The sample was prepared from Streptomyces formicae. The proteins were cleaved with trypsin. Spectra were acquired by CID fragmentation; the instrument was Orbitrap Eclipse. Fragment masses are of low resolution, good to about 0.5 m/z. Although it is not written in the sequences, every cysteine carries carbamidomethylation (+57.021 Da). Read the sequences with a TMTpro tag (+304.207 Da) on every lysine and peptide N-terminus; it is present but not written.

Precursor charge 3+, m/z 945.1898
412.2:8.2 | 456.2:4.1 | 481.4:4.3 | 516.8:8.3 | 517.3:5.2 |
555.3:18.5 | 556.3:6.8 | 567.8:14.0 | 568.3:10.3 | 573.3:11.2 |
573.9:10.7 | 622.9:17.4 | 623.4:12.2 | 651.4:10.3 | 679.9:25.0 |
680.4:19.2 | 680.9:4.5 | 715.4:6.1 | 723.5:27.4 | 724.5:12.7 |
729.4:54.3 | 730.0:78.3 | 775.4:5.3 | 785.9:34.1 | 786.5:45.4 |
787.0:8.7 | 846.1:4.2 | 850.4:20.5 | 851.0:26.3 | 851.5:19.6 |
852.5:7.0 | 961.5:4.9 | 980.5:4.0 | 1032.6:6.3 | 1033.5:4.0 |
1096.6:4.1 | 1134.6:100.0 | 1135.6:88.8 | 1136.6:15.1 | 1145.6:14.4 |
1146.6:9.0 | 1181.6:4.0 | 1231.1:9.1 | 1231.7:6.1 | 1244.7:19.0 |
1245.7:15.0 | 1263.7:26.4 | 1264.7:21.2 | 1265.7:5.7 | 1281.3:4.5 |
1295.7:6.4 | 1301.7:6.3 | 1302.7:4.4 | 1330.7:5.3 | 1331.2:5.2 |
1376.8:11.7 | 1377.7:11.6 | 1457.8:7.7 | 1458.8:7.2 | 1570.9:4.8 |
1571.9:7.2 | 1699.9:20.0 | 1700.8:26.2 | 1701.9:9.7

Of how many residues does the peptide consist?
Number of residues: 25.

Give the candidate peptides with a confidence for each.
ADNGLWAIVGGVLEPGEQPAPAIVR (confidence 0.99)

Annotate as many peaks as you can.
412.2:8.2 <none> | 456.2:4.1 <none> | 481.4:4.3 <none> | 516.8:8.3 <b(7) 2+> | 517.3:5.2 <none> |
555.3:18.5 <y(5)> | 556.3:6.8 <y(5) isotope> | 567.8:14.0 <y(11) 2+> | 568.3:10.3 <none> | 573.3:11.2 <b(8) 2+> |
573.9:10.7 <none> | 622.9:17.4 <b(9) 2+> | 623.4:12.2 <none> | 651.4:10.3 <b(10) 2+> | 679.9:25.0 <y(13)-H2O 2+ or b(11) 2+> |
680.4:19.2 <none> | 680.9:4.5 <none> | 715.4:6.1 <none> | 723.5:27.4 <y(7)> | 724.5:12.7 <y(7) isotope> |
729.4:54.3 <b(12) 2+> | 730.0:78.3 <none> | 775.4:5.3 <b(5)> | 785.9:34.1 <b(13) 2+> | 786.5:45.4 <none> |
787.0:8.7 <none> | 846.1:4.2 <none> | 850.4:20.5 <none> | 851.0:26.3 <b(14) 2+> | 851.5:19.6 <y(8)> |
852.5:7.0 <y(8) isotope> | 961.5:4.9 <b(6)> | 980.5:4.0 <y(9)> | 1032.6:6.3 <b(7)> | 1033.5:4.0 <b(7) isotope> |
1096.6:4.1 <none> | 1134.6:100.0 <y(11)> | 1135.6:88.8 <y(11) isotope> | 1136.6:15.1 <none> | 1145.6:14.4 <b(8)> |
1146.6:9.0 <b(8) isotope> | 1181.6:4.0 <none> | 1231.1:9.1 <none> | 1231.7:6.1 <none> | 1244.7:19.0 <b(9)> |
1245.7:15.0 <b(9) isotope> | 1263.7:26.4 <y(12)> | 1264.7:21.2 <y(12) isotope> | 1265.7:5.7 <none> | 1281.3:4.5 <none> |
1295.7:6.4 <none> | 1301.7:6.3 <b(10)> | 1302.7:4.4 <b(10) isotope> | 1330.7:5.3 <none> | 1331.2:5.2 <none> |
1376.8:11.7 <y(13)> | 1377.7:11.6 <y(13) isotope> | 1457.8:7.7 <b(12)> | 1458.8:7.2 <none> | 1570.9:4.8 <b(13)> |
1571.9:7.2 <y(16)-H2O> | 1699.9:20.0 <b(14)> | 1700.8:26.2 <b(14) isotope> | 1701.9:9.7 <none>